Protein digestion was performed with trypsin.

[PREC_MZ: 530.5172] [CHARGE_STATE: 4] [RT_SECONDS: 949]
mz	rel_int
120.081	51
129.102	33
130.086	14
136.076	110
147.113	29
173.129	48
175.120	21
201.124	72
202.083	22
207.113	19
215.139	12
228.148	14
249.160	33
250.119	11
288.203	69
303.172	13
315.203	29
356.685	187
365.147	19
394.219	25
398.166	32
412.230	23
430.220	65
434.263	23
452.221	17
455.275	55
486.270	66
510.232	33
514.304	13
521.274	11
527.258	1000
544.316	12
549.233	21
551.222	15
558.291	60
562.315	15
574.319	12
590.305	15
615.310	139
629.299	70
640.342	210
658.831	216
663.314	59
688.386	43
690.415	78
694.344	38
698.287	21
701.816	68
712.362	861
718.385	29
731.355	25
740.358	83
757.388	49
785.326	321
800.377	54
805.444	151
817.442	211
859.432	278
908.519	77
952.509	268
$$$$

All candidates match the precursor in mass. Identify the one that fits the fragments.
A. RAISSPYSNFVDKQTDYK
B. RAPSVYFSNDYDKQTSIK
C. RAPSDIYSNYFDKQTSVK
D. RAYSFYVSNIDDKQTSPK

The answer is RAPSDIYSNYFDKQTSVK, option C. The number of matched b and y ions is 3 for A, 3 for B, 14 for C and 3 for D.

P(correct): 99%
Fragment annotation: 120.081: Imm-F, 129.102: y1-18, 130.086: y1-17, 136.076: Imm-Y, 147.113: y1, 202.083: int(SN), 228.148: b2, 315.203: y3-18, 365.147: int(YSN), 394.219: b4-18, 412.230: b4, 434.263: y4, 510.232: b5-17, 527.258: b5, 544.316: y5-18, 558.291: y9^2, 562.315: y5, 615.310: y10^2, 640.342: b6, 658.831: y11^2, 690.415: y6, 731.355: y12-18^2, 740.358: y12^2, 805.444: y7, 952.509: y8